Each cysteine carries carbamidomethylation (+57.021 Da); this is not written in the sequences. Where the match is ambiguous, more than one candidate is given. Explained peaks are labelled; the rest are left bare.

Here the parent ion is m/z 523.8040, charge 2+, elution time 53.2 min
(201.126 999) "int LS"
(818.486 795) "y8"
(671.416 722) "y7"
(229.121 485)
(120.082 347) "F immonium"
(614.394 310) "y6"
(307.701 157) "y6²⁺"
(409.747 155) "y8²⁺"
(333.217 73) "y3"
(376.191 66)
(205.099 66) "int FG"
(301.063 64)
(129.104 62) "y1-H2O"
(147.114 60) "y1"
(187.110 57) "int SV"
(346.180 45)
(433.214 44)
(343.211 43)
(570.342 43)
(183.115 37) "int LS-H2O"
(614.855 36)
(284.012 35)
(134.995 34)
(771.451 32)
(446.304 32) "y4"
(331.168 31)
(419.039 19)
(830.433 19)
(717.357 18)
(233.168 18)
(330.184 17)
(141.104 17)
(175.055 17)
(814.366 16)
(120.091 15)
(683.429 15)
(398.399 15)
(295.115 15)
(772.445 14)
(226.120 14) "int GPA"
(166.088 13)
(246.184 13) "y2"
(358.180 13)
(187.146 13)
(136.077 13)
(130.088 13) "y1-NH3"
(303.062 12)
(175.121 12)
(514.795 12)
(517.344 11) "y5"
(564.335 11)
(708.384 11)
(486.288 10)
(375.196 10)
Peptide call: [+43.0058]-GKFGPALSVK, 0.80; alternatively GK[+43.0058]FGPALSVK, 0.10
Same sequence; the site is what is uncertain.
Neutral mass: 1045.593 Da

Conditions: Sample origin: Homo sapiens. Precursor fragmentation: HCD.